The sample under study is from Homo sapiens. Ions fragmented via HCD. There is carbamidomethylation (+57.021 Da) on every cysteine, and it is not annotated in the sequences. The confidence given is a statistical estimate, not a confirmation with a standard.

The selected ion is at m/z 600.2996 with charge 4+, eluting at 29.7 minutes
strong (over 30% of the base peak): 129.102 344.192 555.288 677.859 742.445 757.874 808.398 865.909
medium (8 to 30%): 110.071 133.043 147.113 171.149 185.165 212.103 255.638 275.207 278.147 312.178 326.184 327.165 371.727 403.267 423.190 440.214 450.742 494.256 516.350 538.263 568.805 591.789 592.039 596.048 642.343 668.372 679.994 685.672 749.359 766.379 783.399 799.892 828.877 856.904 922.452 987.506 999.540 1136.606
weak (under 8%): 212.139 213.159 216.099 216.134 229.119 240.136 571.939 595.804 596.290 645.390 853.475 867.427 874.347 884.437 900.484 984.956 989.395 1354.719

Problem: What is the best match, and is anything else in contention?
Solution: KSQPNLDTCAFHEQPELQKK
Posterior probability: 99%

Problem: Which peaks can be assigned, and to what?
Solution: 147.11 y1 | 275.21 y2 | 403.27 y3 | 516.35 y4 | 645.39 y5 | 742.45 y6 | 371.73 y6^2 | 999.54 y8 | 1136.61 y9 | 568.81 y9^2 | 642.34 y10^2 | 1354.72 y11 | 677.86 y11^2 | 757.87 y12^2 | 808.40 y13^2 | 865.91 y14^2 | 922.45 y15^2 | 685.67 y17^3 | 216.13 b2 | 344.19 b3 | 555.29 b5 | 278.15 b5^2 | 668.37 b6 | 783.40 b7 | 828.88 b14^2 | 129.10 y1-18 | 853.48 y7-17 | 749.36 y12-17^2 | 799.89 y13-17^2 | 856.90 y14-18^2 | 326.18 b3-18 | 327.17 b3-17 | 538.26 b5-17 | 766.38 b7-17 | 867.43 b8-17 | 595.80 precursor-18^4 | 596.05 precursor-17^4 | 212.10 internal PN | 216.10 internal SQ | 229.12 internal LD | 440.21 internal PNLD | 110.07 H immonium | 133.04 C(cam) immonium

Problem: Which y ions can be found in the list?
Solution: y1, y2, y3, y4, y5, y6, y8, y9, y10, y11, y12, y13, y14, y15 and y17.

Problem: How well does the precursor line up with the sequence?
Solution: The error is -2.2 ppm, given a calculated m/z of 600.3009.

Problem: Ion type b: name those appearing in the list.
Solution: b2, b3, b5, b6, b7 and b14.